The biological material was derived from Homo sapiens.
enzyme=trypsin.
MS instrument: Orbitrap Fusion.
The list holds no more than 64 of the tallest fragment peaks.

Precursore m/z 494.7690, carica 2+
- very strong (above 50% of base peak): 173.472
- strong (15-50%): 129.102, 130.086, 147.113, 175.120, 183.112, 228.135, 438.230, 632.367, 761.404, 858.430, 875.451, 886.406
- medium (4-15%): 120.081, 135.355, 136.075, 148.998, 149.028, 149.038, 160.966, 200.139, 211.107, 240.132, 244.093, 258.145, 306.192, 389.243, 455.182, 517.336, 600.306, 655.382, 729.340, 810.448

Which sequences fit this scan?
LNEDKLEK
Posterior probability: 0.99

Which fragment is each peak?
129.102 [y1-H2O]; 130.086 [y1-NH3]; 147.113 [y1]; 200.139 [a2]; 211.107 [b2-NH3]; 228.135 [b2]; 244.093 [internal-NE]; 258.145 [y2-H2O]; 389.243 [y3]; 438.230 [y7 2+]; 455.182 [b4-NH3]; 517.336 [y4]; 600.306 [b5]; 632.367 [y5]; 761.404 [y6]; 858.430 [y7-NH3]; 875.451 [y7]

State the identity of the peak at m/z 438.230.
The peak at m/z 438.230 belongs to y7 2+, i.e. the last 7 residues (NEDKLEK), charge 2+.

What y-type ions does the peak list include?
y1, y3, y4, y5, y6 and y7.